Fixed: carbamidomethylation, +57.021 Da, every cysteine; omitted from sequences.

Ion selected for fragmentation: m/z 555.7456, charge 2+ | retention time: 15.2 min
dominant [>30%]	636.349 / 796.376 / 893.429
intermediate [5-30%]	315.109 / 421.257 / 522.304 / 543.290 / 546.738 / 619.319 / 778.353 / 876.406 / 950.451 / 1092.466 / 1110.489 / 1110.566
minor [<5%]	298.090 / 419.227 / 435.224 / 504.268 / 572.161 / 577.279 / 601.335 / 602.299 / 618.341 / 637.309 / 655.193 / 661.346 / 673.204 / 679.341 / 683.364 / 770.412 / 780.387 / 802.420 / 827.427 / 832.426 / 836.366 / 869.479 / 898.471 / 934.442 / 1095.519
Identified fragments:
421.257 y3 +FVR
522.304 y4 +T
636.349 y5 +N
796.376 y6 +C
893.429 y7 +P
950.451 y8 +G
315.109 b3 +CGP
618.341 y5-H2O
619.319 y5-NH3
876.406 y7-NH3
572.161 b5-NH3
673.204 b6-NH3
546.738 parent-H2O^2+
1110.489 parent
Suggested sequence: CGPCNTFVR
Confidence: very strong
Elemental formula: C45H71N15O14S2
Monoisotopic mass: 1109.4746 Da
Cleavages seen: 6 of 8
Measured neutral mass: 1109.477 Da
Order taken from the database: F7-R9

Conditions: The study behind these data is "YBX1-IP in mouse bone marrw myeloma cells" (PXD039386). The sample originates from Mus musculus. Recorded for this sample: material: bone marrow myeloma cells; treatment: immunoprecipitation with anti-YBX1 antibody; extract: YBX1 immunoprecipitate, in-gel trypsin digest. Digested with trypsin. The mass spectrometer used was Q Exactive HF, with CID as the fragmentation method.